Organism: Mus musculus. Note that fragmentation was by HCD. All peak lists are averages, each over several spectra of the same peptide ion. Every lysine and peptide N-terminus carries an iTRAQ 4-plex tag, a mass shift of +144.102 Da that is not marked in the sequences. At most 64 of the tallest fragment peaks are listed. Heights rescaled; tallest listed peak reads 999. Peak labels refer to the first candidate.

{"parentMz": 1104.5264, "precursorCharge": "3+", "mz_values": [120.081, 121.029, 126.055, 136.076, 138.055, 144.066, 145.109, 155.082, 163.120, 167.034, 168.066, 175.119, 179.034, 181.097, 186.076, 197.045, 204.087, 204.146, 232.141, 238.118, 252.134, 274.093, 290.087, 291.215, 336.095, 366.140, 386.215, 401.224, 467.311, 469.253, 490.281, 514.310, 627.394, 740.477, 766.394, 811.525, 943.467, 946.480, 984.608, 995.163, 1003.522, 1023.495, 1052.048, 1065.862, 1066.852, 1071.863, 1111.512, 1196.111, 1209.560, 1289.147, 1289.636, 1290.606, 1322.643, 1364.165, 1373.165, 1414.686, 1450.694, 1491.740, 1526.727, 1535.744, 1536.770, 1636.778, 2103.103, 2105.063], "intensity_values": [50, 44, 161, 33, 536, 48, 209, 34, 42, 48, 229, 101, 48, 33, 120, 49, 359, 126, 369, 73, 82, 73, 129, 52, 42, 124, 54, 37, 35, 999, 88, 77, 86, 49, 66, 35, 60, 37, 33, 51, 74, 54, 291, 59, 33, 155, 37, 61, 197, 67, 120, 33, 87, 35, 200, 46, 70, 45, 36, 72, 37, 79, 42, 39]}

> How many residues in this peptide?
The peptide is 28 residues long.

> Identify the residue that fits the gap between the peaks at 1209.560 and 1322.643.
Gap 113.083: leucine or isoleucine (L/I), residue mass 113.084.

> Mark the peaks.
* 175.119 = y1 +R
* 490.281 = y4 +ALM
* 766.394 = y6 +FE
* 1023.495 = y8 +QE
* 1209.560 = y10 +GE
* 1322.643 = y11 +I
* 1450.694 = y12 +Q
* 1636.778 = y13 +W
* 1003.522 = y15++ +PK
* 2103.103 = y16 +P
* 1196.111 = y20++
* 1289.147 = y22++ +GE
* 1373.165 = y24++ +PA
* 232.141 = b1 +S
* 386.215 = b3 +PG
* 1364.165 = y24-H2O++
* 1414.686 = y25-H3PO4++
* 1491.740 = y27-H3PO4++
* 469.253 = b4-H3PO4
* 1111.512 = b12-H3PO4
* 946.480 = b17-H3PO4++
* 204.146 = a1
* 1071.863 = parent-H3PO4+++
* 155.082 = PG internal
* 336.095 = PGT(+79.97) internal
* 467.311 = PPK internal
* 120.081 = immonium F
* 145.109 = cleaved tag
* 1289.636 = y22++ iso1

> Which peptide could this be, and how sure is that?
SPGT(+79.97)PAGEGSGSPPKWQIGEQEFEALMR
Match probability: 0.98